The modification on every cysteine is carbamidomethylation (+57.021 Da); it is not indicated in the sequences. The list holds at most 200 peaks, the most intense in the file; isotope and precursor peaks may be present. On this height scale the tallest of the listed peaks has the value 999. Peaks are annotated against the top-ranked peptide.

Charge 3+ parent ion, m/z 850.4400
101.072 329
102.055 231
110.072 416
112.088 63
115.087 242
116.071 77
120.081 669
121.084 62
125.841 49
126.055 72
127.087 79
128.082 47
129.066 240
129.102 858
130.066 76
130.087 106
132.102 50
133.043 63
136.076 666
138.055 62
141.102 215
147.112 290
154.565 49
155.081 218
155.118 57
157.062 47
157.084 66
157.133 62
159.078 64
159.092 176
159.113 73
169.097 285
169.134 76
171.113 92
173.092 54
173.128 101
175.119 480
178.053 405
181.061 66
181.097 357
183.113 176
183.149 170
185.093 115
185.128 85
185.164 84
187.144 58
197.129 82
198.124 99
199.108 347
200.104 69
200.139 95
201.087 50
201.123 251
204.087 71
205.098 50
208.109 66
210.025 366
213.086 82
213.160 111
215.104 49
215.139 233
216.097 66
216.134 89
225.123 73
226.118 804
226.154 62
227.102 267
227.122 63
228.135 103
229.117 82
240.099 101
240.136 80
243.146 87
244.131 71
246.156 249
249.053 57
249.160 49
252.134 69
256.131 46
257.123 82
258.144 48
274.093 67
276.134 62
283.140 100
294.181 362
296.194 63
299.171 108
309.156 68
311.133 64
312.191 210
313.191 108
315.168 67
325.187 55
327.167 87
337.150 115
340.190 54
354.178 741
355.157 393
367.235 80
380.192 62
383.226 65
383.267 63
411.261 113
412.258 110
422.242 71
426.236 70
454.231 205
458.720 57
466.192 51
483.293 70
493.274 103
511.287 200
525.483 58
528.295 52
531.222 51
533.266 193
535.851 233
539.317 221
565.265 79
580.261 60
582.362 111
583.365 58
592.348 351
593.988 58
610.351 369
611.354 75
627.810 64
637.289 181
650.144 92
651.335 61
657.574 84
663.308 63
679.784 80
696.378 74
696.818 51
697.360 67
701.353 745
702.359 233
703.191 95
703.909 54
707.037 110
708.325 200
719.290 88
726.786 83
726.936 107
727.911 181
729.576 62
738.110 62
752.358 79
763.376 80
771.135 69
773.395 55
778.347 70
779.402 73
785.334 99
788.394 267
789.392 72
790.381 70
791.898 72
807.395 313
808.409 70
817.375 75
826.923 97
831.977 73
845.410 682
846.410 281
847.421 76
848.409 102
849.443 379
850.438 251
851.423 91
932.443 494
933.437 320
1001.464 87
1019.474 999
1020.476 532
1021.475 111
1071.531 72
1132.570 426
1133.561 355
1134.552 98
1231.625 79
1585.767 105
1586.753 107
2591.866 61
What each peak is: 101.072 [a2]; 102.055 [E immonium]; 112.088 [R-17 immonium]; 129.066 [b2]; 175.119 [y1]; 200.104 [b3]; 240.136 [int AAP]; 246.156 [y2]; 256.131 [int SPA]; 294.181 [int PTL-18]; 312.191 [int PTL]; 325.187 [int VPQ]; 327.167 [int SPAA]; 354.178 [int PQQ]; 380.192 [b5-18]; 383.226 [int APTL]; 411.261 [int PTLV]; 454.231 [int PEQV]; 483.293 [a6]; 493.274 [b6-18]; 511.287 [b6]; 533.266 [y5]; 582.362 [a7]; 583.365 [a7 13C]; 592.348 [b7-18]; 610.351 [b7]; 611.354 [b7 13C]; 701.353 [y7]; 702.359 [y7 13C]; 788.394 [y8]; 789.392 [y8 13C]; 845.410 [y9]; 846.410 [y9 13C]; 847.421 [y9 13C2]; 848.409 [y17-18^2]; 932.443 [y10]; 1001.464 [y11-18]; 1019.474 [y11]; 1020.476 [y11 13C]; 1021.475 [y11 13C2]; 1132.570 [y12]; 1231.625 [y13]; 1585.767 [y16]
Suggested sequence: GAAPTLVPQQPEQVLSSGSPAASEAR as its M+1 isotope
Estimated confidence: 90%
Also possible: -
Monoisotopic mass: 2547.2929 Da | Matched intensity: 36% | Cleavages seen: 15 of 25 | Source protein: Pro-interleukin-16 (IL16, Q14005)

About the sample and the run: Species: Homo sapiens. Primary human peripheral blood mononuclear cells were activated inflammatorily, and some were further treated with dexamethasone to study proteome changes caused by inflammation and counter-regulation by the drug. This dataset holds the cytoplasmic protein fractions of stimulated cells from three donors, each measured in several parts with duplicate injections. Proteins were digested with trypsin. Fragmented using HCD.